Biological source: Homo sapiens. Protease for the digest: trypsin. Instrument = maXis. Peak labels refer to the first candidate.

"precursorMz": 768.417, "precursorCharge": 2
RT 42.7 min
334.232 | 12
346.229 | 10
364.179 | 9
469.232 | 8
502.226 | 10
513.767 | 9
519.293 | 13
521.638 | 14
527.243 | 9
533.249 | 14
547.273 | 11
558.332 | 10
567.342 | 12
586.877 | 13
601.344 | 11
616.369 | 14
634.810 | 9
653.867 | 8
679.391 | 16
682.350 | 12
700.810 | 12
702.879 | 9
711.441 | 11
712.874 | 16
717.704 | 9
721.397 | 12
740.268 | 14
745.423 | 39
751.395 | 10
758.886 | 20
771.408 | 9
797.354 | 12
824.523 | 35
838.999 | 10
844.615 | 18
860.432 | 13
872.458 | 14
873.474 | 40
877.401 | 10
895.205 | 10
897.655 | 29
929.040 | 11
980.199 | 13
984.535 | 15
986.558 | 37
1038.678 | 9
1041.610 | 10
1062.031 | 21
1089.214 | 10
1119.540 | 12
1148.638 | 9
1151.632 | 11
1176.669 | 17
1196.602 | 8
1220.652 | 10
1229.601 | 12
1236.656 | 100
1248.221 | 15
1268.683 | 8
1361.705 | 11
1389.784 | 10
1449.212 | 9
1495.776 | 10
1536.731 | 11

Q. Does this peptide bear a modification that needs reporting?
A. None to report.

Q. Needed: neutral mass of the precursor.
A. Neutral mass: 1534.819 Da; formula: (m/z − 1.00728) × 2.

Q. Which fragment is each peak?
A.
mz,ion
616.369,y5+
745.423,y6+
873.474,y7+
986.558,y8+
1236.656,y10+
1361.705,b11+

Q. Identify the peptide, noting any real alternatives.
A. LWSYLQELLQSR [confident, 99%]

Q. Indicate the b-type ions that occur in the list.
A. b11.

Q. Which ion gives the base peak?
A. That peak, m/z 1236.656, is y10+: the last 10 residues (SYLQELLQSR), charge 1+.

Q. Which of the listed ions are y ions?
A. y5, y6, y7, y8 and y10.